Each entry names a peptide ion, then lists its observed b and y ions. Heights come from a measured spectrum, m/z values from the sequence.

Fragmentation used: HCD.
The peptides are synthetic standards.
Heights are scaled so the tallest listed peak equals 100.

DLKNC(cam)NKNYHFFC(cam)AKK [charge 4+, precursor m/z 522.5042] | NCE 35
1214.578[2] (y9+)
937.471[6] (y7+)
873.425[4] (b7+)
871.382[6] (b13++)
865.898[15] (y13++)
808.877[9] (y12++)
800.412[40] (y6+)
791.367[9] (b12++)
745.330[4] (b6+)
728.861[6] (y11++)
717.833[11] (b11++)
671.840[10] (y10++)
657.994[7] (y15+++)
653.344[66] (y5+)
644.299[47] (b10++)
631.287[14] (b5+)
620.299[93] (y14+++)
607.792[21] (y9++)
581.257[4] (b13+++)
577.601[35] (y13+++)
575.769[9] (b9++)
550.771[8] (y8++)
539.587[7] (y12+++)
527.914[4] (b12+++)
506.276[50] (y4+)
486.243[6] (y11+++)
478.891[6] (b11+++)
471.256[12] (b4+)
469.239[20] (y7++)
437.216[2] (b7++)
429.868[12] (b10+++)
405.531[4] (y9+++)
400.710[27] (y6++)
357.213[4] (b3+)
346.245[22] (y3+)
327.176[6] (y5++)
275.208[30] (y2+)
229.118[26] (b2+)
147.113[100] (y1+)

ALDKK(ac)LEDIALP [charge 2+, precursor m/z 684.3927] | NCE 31
1252.715[20] (b11+)
1139.631[79] (b10+)
1068.594[25] (b9+)
955.509[62] (b8+)
840.483[18] (b7+)
711.440[15] (b6+)
598.356[6] (b5+)
570.319[11] (b10++)
534.800[20] (b9++)
478.258[34] (b8++)
300.155[4] (b3+)
229.155[25] (y2+)
185.128[15] (b2+)
116.071[100] (y1+)

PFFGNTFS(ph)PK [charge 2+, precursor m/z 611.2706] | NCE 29
1124.481[40] (y9+)
977.413[100] (y8+)
830.344[38] (y7+)
773.323[8] (y6+)
659.280[7] (y5+)
558.232[3] (y4+)
489.210[3] (y8++)
449.218[4] (b4+)
411.164[8] (y3+)
392.197[15] (b3+)
245.128[85] (b2+)
244.166[31] (y2+)
147.113[16] (y1+)

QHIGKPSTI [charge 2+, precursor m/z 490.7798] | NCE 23
715.435[98] (y7+)
602.351[100] (y6+)
564.325[2] (b5+)
545.329[7] (y5+)
426.751[31] (y8++)
425.233[13] (b8++)
417.234[38] (y4+)
379.209[18] (b3+)
266.125[29] (b2+)
233.150[9] (y2+)
132.102[4] (y1+)

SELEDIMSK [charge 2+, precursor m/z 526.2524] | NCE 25
964.466[2] (y8+)
835.423[100] (y7+)
722.339[45] (y6+)
687.320[2] (b6+)
593.296[21] (y5+)
574.235[2] (b5+)
478.269[7] (y4+)
459.209[2] (b4+)
418.215[16] (y7++)
365.185[11] (y3+)
330.166[10] (b3+)
234.145[10] (y2+)
217.082[81] (b2+)
147.113[3] (y1+)

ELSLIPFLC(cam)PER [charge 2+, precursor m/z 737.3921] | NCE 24
1231.650[4] (y10+)
1144.618[2] (y9+)
1031.534[8] (y8+)
918.450[100] (y7+)
821.397[1] (y6+)
561.245[3] (y4+)
556.334[15] (b5+)
516.271[2] (y8++)
459.729[6] (y7++)
443.250[19] (b4+)
401.214[2] (y3+)
330.166[3] (b3+)
243.134[3] (b2+)

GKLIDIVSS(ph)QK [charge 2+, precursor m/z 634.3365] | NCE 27
1082.549[68] (y9+)
969.465[67] (y8+)
856.381[72] (y7+)
826.503[7] (b8+)
741.354[29] (y6+)
739.471[41] (b7+)
640.403[20] (b6+)
628.270[28] (y5+)
605.826[4] (y10++)
529.202[16] (y4+)
527.319[30] (b5+)
442.170[8] (y3+)
412.292[45] (b4+)
299.208[56] (b3+)
275.171[10] (y2+)
186.124[100] (b2+)
147.113[11] (y1+)

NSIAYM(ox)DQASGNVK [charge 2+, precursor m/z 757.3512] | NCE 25
1367.590[3] (b13+)
1312.620[8] (y12+)
1268.521[2] (b12+)
1199.536[100] (y11+)
1128.499[70] (y10+)
1097.457[2] (b10+)
1010.425[3] (b9+)
965.436[41] (y9+)
939.388[2] (b8+)
818.400[30] (y8+)
811.329[2] (b7+)
703.373[11] (y7+)
700.330[5] (y13++)
696.302[3] (b6+)
656.814[26] (y12++)
600.272[12] (y11++)
575.315[15] (y6+)
564.753[17] (y10++)
549.267[5] (b5+)
504.278[19] (y5+)
483.221[2] (y9++)
417.246[14] (y4+)
386.203[33] (b4+)
360.224[3] (y3+)
315.166[67] (b3+)
246.181[6] (y2+)
202.082[29] (b2+)
147.113[8] (y1+)

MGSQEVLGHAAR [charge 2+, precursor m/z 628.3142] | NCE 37
1124.581[17] (y11+)
1067.559[9] (y10+)
980.527[11] (y9+)
852.469[62] (y8+)
745.355[1] (b7+)
723.426[71] (y7+)
632.271[2] (b6+)
624.358[100] (y6+)
562.794[3] (y11++)
534.283[3] (y10++)
533.202[8] (b5+)
511.274[94] (y5+)
454.252[21] (y4+)
426.738[2] (y8++)
404.160[6] (b4+)
362.217[4] (y7++)
317.193[18] (y3+)
312.682[3] (y6++)
276.101[11] (b3+)
246.156[11] (y2+)
189.069[25] (b2+)
175.119[24] (y1+)

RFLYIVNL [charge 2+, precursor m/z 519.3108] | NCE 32
906.520[24] (b7+)
792.477[51] (b6+)
693.408[100] (b5+)
580.324[51] (b4+)
417.261[8] (b3+)
345.213[2] (y3+)
304.177[1] (b2+)
246.145[25] (y2+)
132.102[11] (y1+)

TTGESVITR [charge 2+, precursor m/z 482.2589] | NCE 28
862.463[7] (y8+)
761.415[100] (y7+)
704.394[11] (y6+)
575.351[28] (y5+)
488.319[8] (y4+)
431.735[3] (y8++)
389.251[10] (y3+)
389.167[2] (b4+)
276.167[5] (y2+)
260.124[1] (b3+)
203.103[25] (b2+)

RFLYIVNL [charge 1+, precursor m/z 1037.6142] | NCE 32
906.520[100] (b7+)
792.477[81] (b6+)
693.408[63] (b5+)
580.324[44] (b4+)
417.261[33] (b3+)
345.213[16] (y3+)
304.177[33] (b2+)
246.145[21] (y2+)